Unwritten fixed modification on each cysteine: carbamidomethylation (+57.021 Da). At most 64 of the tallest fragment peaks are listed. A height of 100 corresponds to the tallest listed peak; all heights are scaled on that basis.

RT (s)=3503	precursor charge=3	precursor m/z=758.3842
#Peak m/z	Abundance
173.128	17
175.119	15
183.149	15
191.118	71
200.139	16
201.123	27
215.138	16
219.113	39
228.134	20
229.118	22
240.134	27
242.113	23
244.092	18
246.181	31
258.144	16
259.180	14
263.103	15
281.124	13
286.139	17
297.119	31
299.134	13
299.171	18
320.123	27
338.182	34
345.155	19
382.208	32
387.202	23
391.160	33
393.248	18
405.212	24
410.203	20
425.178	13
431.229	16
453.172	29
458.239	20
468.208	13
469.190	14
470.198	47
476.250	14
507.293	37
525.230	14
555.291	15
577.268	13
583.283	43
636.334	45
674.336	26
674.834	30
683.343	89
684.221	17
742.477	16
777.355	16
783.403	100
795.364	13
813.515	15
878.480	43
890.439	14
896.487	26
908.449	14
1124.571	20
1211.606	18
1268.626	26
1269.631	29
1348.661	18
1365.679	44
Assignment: AFGSLFDGIPGSGGNLFENFVK - 0.90
PTMs: none
Formula: C106H153N25O31
Error: +6.3 ppm
Share of listed intensity explained: 71%
Bond coverage: 13 of 21
Source protein: Radical SAM domain protein (Cthe_3076, A3DJZ3)
Organism: Acetivibrio thermocellus
Stretches of unproven order: A1-F2, G3-L5, F6-G8, G13-N15, V21-K22
Annotated peaks: 246.181: y(2), 393.248: y(3), 507.293: y(4), 636.334: y(5), 783.403: y(6), 896.487: y(7), 1124.571: y(10), 1211.606: y(11), 1268.626: y(12), 1365.679: y(13), 683.343: y(13) 2+, 219.113: b(2), 476.250: b(5), 795.364: b(8), 908.449: b(9), 878.480: y(7)-H2O, 1348.661: y(13)-NH3, 674.336: y(13)-H2O 2+, 674.834: y(13)-NH3 2+, 345.155: b(4)-H2O, 458.239: b(5)-H2O, 777.355: b(8)-H2O, 890.439: b(9)-H2O, 191.118: a(2), 173.128: SL-CO internal, 200.139: NL-CO internal, 201.123: SL internal, 228.134: NL internal, 240.134: GSL-H2O internal, 242.113: PGS internal, 244.092: EN internal, 258.144: GSL internal, 263.103: FD internal, 286.139: DGI internal, 299.134: PGSG internal, 320.123: FDG internal, 391.160: FEN internal, 405.212: FGSL internal, 470.198: PGSGGN internal, 1269.631: y(12) 13C

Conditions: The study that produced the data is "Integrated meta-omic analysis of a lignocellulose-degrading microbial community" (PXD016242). The digestion used trypsin. Acquired on Q Exactive with HCD.